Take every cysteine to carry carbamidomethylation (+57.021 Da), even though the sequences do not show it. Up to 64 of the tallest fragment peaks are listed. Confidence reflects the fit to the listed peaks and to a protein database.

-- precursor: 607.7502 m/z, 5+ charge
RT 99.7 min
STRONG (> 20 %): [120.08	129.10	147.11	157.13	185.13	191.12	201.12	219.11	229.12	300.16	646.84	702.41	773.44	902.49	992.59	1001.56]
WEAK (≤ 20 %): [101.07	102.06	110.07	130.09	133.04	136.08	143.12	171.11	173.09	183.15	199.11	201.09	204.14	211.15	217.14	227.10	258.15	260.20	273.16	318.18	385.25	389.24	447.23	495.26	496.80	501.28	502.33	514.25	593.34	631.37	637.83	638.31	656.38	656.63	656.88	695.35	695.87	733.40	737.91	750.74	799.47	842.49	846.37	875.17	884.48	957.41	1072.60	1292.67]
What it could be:
* LADLPEGQDIVRPVSNPLKPSGHLQILK | 90%
Calculated mass: 3033.6975 Da
Cleavages seen: 7 of 27
Protein: dihydroxy-acid dehydratase (ILV3, Q5AJY2)
Position in protein: 386-413
Taxon: Candida albicans
Peak annotations: 101.07: Imm-Q | 102.06: Imm-E | 110.07: Imm-H | 129.10: y(1)-H2O | 130.09: y(1)-NH3 | 147.11: y(1) | 157.13: a(2) | 185.13: b(2) | 260.20: y(2) | 300.16: b(3) | 496.80: y(9)++ | 799.47: y(22)+++ | 842.49: y(23)+++ | 992.59: y(9)

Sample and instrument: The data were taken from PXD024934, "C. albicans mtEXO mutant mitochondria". Source organism: Candida albicans. Experimental condition: material: isolated mitochondria; extract: FASP trypsin digest. Enzyme used for proteolysis: trypsin. Instrument = LTQ Orbitrap Elite; fragmentation = HCD.